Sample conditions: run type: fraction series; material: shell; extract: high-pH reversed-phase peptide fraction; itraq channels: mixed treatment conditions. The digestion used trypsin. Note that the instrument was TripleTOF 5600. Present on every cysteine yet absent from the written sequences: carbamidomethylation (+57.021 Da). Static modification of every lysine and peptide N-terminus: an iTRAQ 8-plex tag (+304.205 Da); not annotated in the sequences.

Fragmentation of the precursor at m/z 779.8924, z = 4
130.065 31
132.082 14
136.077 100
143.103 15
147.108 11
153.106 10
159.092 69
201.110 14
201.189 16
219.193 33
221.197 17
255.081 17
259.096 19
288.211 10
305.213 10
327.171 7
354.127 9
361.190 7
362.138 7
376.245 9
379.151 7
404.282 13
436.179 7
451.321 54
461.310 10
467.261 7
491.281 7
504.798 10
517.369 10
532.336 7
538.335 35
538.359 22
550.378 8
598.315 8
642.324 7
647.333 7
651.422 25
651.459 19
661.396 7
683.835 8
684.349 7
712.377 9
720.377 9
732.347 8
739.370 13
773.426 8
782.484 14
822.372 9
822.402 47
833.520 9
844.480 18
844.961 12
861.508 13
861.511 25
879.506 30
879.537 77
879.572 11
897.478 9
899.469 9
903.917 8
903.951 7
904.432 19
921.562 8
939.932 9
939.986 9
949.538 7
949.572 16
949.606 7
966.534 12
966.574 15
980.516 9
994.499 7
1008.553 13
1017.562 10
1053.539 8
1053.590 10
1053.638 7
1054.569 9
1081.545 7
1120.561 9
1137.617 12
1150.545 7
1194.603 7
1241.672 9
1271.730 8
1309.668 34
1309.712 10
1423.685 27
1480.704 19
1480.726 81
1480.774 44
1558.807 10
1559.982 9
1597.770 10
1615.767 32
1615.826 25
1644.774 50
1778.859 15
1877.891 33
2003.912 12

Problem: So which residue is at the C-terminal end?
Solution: Lysine (K)

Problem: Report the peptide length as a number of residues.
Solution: Residues: 23.

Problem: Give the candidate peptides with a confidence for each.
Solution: RAETVFEGDGGGYYAWSSPMLSK (99%)

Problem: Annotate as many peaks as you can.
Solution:
451.321	y1
538.359	y2
651.422	y3
782.484	y4
879.537	y5
966.574	y6
1053.590	y7
461.310	b1
661.396	b3
861.511	b5
504.798	b6++
1137.617	b7
1309.668	b9
683.835	b10++
1423.685	b11
1480.726	b12
822.402	b13++
903.917	b14++
1877.891	b15
949.538	y6-NH3
647.333	y9-NH3++
844.480	b5-NH3
732.347	b12-NH3++
136.077	imm(Y)
159.092	imm(W)
305.213	tag ion